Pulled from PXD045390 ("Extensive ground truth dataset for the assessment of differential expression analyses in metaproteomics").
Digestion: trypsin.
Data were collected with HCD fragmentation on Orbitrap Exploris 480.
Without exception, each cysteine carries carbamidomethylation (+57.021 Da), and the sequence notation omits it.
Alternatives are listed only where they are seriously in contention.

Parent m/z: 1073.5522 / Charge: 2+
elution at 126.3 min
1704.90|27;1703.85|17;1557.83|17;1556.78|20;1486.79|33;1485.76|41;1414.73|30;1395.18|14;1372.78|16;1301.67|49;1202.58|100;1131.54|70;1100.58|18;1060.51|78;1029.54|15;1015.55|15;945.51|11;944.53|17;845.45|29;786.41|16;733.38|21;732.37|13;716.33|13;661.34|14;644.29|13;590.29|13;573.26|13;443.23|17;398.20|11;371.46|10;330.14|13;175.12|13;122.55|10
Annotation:
175.12  y1
1060.51  y9
1131.54  y10
1202.58  y11
1301.67  y12
1414.73  y13
1485.76  y14
1556.78  y15
1703.85  y16
330.14  b4
443.23  b5
590.29  b6
661.34  b7
732.37  b8
845.45  b9
944.53  b10
1015.55  b11
1029.54  y20-NH3++
573.26  b6-NH3
644.29  b7-NH3
Putative peptide: ASGNIFAALVAAPDDALSWTR - very high
Monoisotopic mass: 2145.0855 Da; Precursor error: +2.0 ppm; Residues whose order the peaks leave open: A1-N4, P13-T20